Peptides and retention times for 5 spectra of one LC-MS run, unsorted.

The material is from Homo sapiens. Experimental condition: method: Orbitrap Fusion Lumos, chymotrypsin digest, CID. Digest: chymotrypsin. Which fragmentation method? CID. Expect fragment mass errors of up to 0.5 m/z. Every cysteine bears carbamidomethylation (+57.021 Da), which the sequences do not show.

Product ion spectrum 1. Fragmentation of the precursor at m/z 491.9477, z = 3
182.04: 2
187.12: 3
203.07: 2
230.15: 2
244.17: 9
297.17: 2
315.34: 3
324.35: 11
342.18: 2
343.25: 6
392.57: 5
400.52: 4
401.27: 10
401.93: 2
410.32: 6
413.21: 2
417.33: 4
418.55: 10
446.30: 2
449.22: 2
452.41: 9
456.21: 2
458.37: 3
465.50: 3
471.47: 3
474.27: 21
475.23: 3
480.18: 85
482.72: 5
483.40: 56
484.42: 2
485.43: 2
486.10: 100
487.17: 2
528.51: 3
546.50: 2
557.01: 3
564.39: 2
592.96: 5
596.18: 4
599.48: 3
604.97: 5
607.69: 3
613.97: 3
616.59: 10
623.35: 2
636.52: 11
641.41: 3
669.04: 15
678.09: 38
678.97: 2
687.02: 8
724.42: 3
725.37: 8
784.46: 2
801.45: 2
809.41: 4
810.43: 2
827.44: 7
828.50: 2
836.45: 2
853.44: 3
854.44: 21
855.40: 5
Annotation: 418.55 (y4); 546.50 (y5 +K); 324.35 (y6^2 +T); 417.33 (y8^2 +GE); 616.59 (y11^2 +LRE); 641.41 (b5); 827.44 (b7 +GE); 564.39 (b10^2 +TKA); 613.97 (b11^2 +V); 678.09 (b12^2 +K); 452.41 (b12^3); 401.27 (y4-NH3); 623.35 (b5-H2O); 669.04 (b12-H2O^2); 486.10 (parent-H2O^3); 828.50 (b7 iso1)
Peptide candidates:
1) ELLREGETKAVKT: 0.99
RT (min): 20.9

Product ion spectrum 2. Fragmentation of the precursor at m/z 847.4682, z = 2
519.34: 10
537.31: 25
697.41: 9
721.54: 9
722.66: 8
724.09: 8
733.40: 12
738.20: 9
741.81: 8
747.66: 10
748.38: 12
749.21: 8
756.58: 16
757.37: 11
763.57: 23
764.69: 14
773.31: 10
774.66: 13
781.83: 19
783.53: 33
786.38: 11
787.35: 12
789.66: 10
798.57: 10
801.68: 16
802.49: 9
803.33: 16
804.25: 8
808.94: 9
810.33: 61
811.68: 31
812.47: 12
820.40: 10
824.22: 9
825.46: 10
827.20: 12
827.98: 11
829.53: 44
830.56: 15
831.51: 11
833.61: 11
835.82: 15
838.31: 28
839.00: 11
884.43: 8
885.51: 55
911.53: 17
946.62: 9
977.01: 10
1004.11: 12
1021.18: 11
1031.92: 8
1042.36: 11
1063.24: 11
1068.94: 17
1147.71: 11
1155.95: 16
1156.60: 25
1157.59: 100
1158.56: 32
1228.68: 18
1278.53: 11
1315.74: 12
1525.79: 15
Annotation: 783.53 (y7); 946.62 (y8 +Y); 1157.59 (y10 +PN); 1228.68 (y11 +A); 1315.74 (y12 +S); 1525.79 (y14 +PL); 763.57 (y14^2); 811.68 (y15^2 +P); 537.31 (b6); 748.38 (b8 +PN); 911.53 (b9 +Y); 519.34 (b6-H2O); 1158.56 (y10 iso1)
Peptide candidates:
1) APPLSAPNYPTISRPL: 0.99
RT (min): 86.6

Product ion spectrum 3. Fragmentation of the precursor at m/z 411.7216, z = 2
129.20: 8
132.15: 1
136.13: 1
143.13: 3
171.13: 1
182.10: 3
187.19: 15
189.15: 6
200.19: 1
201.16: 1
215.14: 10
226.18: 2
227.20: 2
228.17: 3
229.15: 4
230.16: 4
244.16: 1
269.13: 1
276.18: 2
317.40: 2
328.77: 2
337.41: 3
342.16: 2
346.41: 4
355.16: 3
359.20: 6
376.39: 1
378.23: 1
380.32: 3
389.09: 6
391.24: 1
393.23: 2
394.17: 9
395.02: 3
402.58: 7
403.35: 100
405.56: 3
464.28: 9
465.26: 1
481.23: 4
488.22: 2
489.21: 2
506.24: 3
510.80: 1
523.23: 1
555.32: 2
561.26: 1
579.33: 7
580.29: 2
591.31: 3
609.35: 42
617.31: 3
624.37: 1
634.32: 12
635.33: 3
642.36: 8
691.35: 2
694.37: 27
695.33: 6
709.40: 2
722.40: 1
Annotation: 189.15 (y2 +GL); 464.28 (y4 +FK); 579.33 (y5 +D); 694.37 (y6 +D); 359.20 (b3 +KDD); 506.24 (b4 +F); 634.32 (b5 +K); 617.31 (b5-NH3); 465.26 (y4 iso1); 580.29 (y5 iso1); 635.33 (b5 iso1); 695.33 (y6 iso1)
Peptide candidates:
1) KDDFKGL: 0.99
RT (min): 20.9

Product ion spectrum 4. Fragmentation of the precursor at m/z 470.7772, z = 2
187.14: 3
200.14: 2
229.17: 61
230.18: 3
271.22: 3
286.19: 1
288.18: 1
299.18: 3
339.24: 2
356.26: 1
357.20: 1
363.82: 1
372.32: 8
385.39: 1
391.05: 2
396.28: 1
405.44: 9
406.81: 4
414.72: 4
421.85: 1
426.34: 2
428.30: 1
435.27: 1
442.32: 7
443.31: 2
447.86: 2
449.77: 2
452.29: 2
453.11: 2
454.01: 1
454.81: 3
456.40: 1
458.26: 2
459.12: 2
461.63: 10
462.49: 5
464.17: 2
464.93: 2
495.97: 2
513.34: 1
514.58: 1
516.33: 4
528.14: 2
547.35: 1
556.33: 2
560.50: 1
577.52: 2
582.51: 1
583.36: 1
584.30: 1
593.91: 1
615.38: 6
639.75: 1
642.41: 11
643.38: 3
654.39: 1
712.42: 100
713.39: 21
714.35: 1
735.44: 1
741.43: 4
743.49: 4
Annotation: 229.17 (y2 +PL); 642.41 (y6); 741.43 (y7 +V); 406.81 (y8^2 +A); 200.14 (b3 +AGA); 299.18 (b4 +V); 556.33 (b6 +EK); 712.42 (b8 +GV); 405.44 (b9^2 +P); 271.22 (a4); 461.63 (parent-H2O^2); 643.38 (y6 iso1); 713.39 (b8 iso1)
Peptide candidates:
1) AGAVEKGVPL: 0.99
RT (min): 29.6

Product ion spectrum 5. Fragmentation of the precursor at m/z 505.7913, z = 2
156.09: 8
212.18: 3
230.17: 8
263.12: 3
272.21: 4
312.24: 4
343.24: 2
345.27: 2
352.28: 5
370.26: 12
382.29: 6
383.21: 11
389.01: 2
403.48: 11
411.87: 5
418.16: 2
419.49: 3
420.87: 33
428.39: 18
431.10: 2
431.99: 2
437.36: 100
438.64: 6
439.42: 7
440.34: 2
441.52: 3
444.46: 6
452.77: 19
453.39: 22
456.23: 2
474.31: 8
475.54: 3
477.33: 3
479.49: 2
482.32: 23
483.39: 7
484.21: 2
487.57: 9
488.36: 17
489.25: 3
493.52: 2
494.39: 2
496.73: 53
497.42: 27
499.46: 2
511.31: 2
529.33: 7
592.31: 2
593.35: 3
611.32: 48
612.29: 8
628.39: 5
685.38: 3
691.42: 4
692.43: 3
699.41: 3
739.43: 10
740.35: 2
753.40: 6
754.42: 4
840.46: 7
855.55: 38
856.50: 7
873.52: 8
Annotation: 156.09 (y1 +H); 312.24 (y2 +R); 383.21 (y3 +A); 482.32 (y4 +V); 611.32 (y5 +E); 739.43 (y6 +K); 370.26 (y6^2); 840.46 (y7 +T); 420.87 (y7^2); 477.33 (y8^2 +L); 272.21 (b3 +GLT); 529.33 (b5 +KE); 628.39 (b6 +V); 699.41 (b7 +A); 855.55 (b8 +R); 428.39 (b8^2); 593.35 (y5-H2O); 382.29 (b4-H2O); 511.31 (b5-H2O); 496.73 (parent-H2O^2); 483.39 (y4 iso1); 612.29 (y5 iso1); 740.35 (y6 iso1); 856.50 (b8 iso1)
Peptide candidates:
1) GLTKEVARH: 0.99
RT (min): 10.1